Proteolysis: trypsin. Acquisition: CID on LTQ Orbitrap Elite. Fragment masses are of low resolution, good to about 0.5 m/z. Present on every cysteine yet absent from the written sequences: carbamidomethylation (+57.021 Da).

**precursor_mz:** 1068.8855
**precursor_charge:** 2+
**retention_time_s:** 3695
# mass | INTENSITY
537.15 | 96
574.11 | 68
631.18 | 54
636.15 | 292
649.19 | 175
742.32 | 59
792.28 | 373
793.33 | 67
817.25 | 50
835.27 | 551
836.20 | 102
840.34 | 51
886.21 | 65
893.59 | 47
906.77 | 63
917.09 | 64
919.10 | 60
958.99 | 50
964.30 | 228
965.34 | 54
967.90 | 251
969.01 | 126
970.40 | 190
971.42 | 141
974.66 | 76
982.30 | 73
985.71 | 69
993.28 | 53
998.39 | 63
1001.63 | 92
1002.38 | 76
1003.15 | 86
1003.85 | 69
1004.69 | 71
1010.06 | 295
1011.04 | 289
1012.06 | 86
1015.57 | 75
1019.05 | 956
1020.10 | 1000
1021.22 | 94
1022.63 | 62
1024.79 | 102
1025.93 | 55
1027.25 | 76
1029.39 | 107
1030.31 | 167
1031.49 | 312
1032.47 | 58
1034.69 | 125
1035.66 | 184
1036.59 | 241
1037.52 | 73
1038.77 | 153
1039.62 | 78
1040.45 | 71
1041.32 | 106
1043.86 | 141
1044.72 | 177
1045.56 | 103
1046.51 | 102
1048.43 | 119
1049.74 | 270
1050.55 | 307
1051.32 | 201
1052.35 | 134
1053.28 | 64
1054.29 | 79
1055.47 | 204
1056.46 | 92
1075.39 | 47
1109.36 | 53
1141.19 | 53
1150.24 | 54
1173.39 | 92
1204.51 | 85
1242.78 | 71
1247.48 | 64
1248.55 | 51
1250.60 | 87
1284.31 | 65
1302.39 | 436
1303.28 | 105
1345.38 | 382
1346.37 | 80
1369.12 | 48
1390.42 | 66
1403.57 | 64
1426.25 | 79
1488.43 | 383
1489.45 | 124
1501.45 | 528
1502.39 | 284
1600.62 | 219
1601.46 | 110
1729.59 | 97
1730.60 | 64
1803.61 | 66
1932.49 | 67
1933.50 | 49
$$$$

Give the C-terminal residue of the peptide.
Glutamate (E)

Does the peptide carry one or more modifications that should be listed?
Modified: yes (phosphorylation on S9).

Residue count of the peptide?
The peptide has 19 residues.

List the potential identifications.
* DYEEVGVDS[+79.9663]VEGEGEEEGE (confident)

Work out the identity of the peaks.
537.15 b4, 574.11 y5-H2O, 631.18 y6-H2O, 636.15 b5, 649.19 y6, 792.28 b7, 793.33 b7 13C, 817.25 y8-H2O, 835.27 y8, 836.20 y8 13C, 964.30 y9, 965.34 y9 13C, 1020.10 precursor-H3PO4++, 1075.39 b10-H3PO4, 1173.39 b10, 1204.51 b11-H3PO4, 1247.48 y12-H3PO4, 1248.55 y12-H3PO4 13C, 1302.39 b11, 1303.28 b11 13C, 1345.38 y12, 1390.42 b13-H3PO4, 1403.57 y14-H3PO4, 1488.43 b13, 1489.45 b13 13C, 1501.45 y14, 1502.39 y14 13C, 1600.62 y15, 1601.46 y15 13C, 1729.59 y16, 1730.60 y16 13C, 1803.61 b16, 1932.49 b17, 1933.50 b17 13C